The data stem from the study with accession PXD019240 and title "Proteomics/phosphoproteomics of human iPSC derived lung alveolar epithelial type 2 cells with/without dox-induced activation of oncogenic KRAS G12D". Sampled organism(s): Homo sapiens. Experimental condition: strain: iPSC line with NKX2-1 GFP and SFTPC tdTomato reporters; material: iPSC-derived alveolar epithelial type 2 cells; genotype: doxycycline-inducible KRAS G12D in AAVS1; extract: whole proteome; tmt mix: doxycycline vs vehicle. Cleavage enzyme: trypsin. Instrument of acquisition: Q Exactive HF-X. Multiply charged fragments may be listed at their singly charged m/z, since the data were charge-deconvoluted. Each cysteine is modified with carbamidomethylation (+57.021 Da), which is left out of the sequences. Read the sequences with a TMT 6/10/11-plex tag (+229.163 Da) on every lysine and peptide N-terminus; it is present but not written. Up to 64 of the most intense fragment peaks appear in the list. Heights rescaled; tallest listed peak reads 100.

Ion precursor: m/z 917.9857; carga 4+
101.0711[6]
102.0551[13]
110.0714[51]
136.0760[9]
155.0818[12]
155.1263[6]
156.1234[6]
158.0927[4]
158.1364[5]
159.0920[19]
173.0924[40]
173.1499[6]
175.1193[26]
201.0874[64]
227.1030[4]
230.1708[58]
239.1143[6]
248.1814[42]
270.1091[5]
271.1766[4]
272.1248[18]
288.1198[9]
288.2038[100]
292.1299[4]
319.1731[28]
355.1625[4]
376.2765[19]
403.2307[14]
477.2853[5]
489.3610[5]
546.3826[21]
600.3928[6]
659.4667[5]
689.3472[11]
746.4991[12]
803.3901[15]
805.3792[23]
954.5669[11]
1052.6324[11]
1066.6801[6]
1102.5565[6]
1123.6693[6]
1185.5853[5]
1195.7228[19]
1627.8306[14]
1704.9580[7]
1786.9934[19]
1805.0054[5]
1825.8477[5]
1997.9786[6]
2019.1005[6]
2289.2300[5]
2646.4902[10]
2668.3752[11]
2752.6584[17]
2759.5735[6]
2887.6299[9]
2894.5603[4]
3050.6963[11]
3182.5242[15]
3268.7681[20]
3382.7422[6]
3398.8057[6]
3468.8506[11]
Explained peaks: {"immonium Q": 101.0711, "immonium E": 102.0551, "immonium H": 110.0714, "immonium Y": 136.0760, "y1-17": 158.0927, "y1": 175.1193, "tag ion": 230.1708, "AES-18 internal": 270.1091, "y2-17": 271.1766, "AES internal": 288.1198, "y2": 288.2038, "y3": 403.2307}
Putative peptide: AEAESMYQIKYEELQSLAGKHGDDLR (0.60)
Observed mass: 3667.914 Da